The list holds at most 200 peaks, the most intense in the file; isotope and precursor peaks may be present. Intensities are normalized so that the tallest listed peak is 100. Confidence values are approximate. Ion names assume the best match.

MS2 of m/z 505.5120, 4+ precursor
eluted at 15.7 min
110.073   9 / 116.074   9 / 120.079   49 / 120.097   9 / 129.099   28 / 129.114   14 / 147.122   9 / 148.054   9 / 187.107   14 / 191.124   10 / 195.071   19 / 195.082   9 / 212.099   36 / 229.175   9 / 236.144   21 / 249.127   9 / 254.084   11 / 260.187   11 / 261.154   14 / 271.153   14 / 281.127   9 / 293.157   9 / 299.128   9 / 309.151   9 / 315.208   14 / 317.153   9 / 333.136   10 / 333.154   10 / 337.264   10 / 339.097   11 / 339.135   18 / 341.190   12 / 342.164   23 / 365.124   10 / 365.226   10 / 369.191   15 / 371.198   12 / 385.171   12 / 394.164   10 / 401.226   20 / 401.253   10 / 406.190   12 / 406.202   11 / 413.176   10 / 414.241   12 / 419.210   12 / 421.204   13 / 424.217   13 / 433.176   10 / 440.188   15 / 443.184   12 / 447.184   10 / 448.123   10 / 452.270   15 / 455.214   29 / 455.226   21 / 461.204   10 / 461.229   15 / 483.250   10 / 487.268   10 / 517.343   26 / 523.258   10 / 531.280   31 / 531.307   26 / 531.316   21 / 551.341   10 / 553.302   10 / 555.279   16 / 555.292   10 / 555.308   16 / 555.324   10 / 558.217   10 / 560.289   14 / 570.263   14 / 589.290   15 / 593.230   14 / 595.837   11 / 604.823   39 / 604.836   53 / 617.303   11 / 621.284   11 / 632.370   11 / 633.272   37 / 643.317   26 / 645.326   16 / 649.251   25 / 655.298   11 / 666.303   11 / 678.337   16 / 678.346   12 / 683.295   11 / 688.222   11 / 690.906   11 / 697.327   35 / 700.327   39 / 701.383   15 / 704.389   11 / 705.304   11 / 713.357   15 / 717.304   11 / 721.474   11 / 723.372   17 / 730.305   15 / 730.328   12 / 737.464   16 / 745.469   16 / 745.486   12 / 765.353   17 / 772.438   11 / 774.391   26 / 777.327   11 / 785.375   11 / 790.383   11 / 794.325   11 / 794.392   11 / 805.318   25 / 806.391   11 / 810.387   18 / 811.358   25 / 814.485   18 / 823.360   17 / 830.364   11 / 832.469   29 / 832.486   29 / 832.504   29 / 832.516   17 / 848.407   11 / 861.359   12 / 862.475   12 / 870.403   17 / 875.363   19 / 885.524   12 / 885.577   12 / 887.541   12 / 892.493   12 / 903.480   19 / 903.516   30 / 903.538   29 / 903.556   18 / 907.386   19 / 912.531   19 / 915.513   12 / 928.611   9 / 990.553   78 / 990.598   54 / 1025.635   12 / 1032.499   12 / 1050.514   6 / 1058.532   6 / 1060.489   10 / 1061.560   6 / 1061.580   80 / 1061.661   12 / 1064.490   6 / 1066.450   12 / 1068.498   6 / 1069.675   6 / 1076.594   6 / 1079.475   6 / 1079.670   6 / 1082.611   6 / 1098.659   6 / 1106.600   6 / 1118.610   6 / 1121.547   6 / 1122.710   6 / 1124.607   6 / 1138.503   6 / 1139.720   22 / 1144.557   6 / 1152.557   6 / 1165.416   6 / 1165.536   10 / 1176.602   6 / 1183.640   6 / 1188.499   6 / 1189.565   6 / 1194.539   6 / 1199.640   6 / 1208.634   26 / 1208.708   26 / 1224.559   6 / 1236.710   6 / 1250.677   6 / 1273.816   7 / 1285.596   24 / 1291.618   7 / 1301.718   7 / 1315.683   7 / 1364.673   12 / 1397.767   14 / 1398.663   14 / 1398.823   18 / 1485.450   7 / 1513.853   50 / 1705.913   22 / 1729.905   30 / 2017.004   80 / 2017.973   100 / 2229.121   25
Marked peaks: y4+ at 517.343, y5+ +D at 632.370, y6+ +L at 745.469, y7+ +S at 832.486, y8+ +A at 903.516, y8++ at 452.270, y9+ +S at 990.553, y10+ +A at 1061.580, y10++ at 531.307, y11++ +F at 604.836, b2+ +NP at 212.099, b4+ +KD at 455.226, b6++ +NN at 342.164, b7+ +Q at 811.358, b7++ at 406.190, y7-H2O+ at 814.485, y8-H2O+ at 885.524, y9-NH3++ at 487.268, y11-H2O++ at 595.837, y14-NH3++ at 774.391, b6-H2O++ at 333.154, int(PKDNNQ) at 697.327, imm F at 120.079, imm R at 129.114
Candidate peptides:
1. NPKDNNQFASASLDRTIK	very strong, 99%
Modified residues: none | Chemical formula: C85H139N27O30 | Calculated monoisotopic mass: 2018.0181 Da | Intensity explained: 21% | Bond coverage: 11 of 17 | Source protein: Coatomer subunit beta' (COPB2, P35606) | Order not fixed by the main ion series: N1-P2, K3-D4, R15-K18

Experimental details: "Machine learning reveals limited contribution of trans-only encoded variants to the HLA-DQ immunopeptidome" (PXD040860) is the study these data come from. Taxonomy: Homo sapiens. Sample details: run type: fraction series; strain: IHW09043; material: HLA-homozygous B lymphoblastoid cells; medium: RPMI with 15% fetal bovine serum and sodium pyruvate; extract: HLA-DQ-bound peptides (SPVL3 antibody affinity eluate); fraction: RP-HPLC fraction 18. Sample preparation did not include digestion with a protease. The mass spectrometer was TripleTOF 5600.